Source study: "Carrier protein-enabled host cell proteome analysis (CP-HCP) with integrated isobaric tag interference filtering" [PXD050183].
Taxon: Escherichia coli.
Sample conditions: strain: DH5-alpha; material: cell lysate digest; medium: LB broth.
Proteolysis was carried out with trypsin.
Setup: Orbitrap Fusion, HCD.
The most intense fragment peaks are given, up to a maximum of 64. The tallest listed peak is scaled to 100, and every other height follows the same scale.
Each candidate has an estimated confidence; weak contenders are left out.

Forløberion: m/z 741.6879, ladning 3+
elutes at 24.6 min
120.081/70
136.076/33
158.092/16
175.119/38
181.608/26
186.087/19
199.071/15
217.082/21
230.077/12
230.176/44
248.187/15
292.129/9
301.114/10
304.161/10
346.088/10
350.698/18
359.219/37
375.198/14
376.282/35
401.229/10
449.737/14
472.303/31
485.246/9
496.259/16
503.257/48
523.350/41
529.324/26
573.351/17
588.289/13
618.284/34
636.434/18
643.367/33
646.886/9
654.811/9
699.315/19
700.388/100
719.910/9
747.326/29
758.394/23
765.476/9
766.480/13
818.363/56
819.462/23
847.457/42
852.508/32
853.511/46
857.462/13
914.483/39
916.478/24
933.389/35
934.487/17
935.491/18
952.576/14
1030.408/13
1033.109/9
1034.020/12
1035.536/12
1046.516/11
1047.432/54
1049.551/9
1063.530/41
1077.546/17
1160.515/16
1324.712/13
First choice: [TMT6plex]-EIGNGFSELNDAEDQAER
Posterior probability: 99%
Modifications: a TMT 6/10/11-plex tag on the N-terminus | Chemical formula: C89[13C]4H144N25[15N]O37 | Monoisotopic mass: 2222.0290 Da | Share of listed intensity explained: 55% | Bonds covered: 15 of 17 | Protein match: Lysine--tRNA ligase, heat inducible (lysU, P0A8N6) | Location: 422-439 | Precursor neutral mass: 2222.042 Da | Residues whose order the peaks leave open: E1-G3
Marked peaks: imm. F 120.081, y1-NH3 158.092, y1 175.119, int SE-H2O 199.071, int SE 217.082, int ND 230.077, int GFS 292.129, int NDA 301.114, y2 304.161, y3 375.198, y4-H2O 485.246, y4 503.257, b3 529.324, y5 618.284, b4 643.367, b5 700.388, y6 747.326, y7 818.363, a6 819.462, b6 847.457, b7-H2O 916.478, y8 933.389, b7 934.487, b7 iso1 935.491, y9-NH3 1030.408, a8 1035.536, y9 1047.432, b8 1063.530, y10 1160.515